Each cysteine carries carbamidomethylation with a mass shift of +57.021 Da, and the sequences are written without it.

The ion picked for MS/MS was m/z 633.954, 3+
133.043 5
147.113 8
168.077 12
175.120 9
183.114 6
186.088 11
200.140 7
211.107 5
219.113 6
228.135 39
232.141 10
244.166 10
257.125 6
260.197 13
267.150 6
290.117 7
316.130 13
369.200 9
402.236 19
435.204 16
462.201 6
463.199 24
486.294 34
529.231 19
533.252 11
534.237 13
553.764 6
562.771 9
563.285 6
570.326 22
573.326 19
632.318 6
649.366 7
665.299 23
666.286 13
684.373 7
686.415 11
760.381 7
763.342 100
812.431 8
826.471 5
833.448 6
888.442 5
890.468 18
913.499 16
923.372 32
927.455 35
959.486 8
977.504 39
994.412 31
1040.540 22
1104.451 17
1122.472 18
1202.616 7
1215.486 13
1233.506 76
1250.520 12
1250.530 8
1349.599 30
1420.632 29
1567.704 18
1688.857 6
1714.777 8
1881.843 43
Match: QGFFAVQQACPHCHGR
Certainty: 99%
Competing matches: none
PTMs: only the fixed ones; Cleavages seen: 14 of 15; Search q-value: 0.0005; Observed mass: 1898.840 Da
Explained peaks: y1 at 175.120; y2 at 232.141; y3 at 369.200; y4 at 529.231; y5 at 666.286; y6 at 763.342; y7 at 923.372; y8 at 994.412; y9 at 1122.472; y10 at 1250.530; y11 at 1349.599; y12 at 1420.632; y13 at 1567.704; y14 at 1714.777; b2 at 186.088; y10-NH3 at 1233.506; b2-H2O at 168.077; b3-NH3 at 316.130; b4-NH3 at 463.199; b5-H2O at 533.252; b5-NH3 at 534.237; b6-H2O at 632.318; b7-H2O at 760.381; b8-H2O at 888.442; b9-H2O at 959.486; internal VQ-CO at 200.140; internal FA at 219.113; internal VQ at 228.135; internal QQ at 257.125; immonium C(cam) at 133.043

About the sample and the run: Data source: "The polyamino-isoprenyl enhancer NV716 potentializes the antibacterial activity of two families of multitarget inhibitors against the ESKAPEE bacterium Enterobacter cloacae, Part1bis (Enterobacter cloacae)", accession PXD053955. The sample was sourced from Enterobacter cloacae. Sample details: strain: ATCC 23355; material: cell lysate; extract: streptavidin enrichment of click-labelled proteins. Protein cleavage by trypsin. Source instrument: Q Exactive Plus. Multiply charged fragments may be listed at their singly charged m/z, since the data were charge-deconvoluted.